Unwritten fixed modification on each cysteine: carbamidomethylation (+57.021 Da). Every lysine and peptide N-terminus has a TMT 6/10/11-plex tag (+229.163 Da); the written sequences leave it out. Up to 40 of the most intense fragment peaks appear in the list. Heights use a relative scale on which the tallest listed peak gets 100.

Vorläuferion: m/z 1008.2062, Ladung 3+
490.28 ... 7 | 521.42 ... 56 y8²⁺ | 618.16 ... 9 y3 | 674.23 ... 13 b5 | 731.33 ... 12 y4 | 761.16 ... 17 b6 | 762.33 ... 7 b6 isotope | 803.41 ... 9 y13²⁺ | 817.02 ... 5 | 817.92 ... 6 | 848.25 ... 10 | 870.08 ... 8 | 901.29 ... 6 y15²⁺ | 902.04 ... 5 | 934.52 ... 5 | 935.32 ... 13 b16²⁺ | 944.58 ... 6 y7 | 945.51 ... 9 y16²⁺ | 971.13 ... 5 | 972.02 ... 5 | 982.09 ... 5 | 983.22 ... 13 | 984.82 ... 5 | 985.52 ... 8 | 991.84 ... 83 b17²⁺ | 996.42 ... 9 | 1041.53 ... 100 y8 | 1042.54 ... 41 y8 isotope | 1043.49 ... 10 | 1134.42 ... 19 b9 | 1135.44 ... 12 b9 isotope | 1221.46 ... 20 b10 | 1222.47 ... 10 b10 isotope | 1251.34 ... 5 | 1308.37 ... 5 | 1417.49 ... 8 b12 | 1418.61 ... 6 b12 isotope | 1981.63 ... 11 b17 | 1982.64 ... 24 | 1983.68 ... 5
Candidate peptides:
* NSSGVSPLYSPVSFCGIPGGVLQNK [fairly high, 90%]
Modifications: only the fixed ones; Calculated mass: 3021.5999 Da; Explained intensity: 76%; Backbone bonds with an ion: 10 of 24; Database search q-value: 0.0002; Organism: Mus musculus; Order taken from the database: N1-V5, P7-Y9, P11-V12, S13-G16, G19-V21, Q23-K25

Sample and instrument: The sample was sourced from Mus musculus. Protease: trypsin. The spectra were recorded with CID fragmentation. Fragment m/z values are accurate only to about 0.5.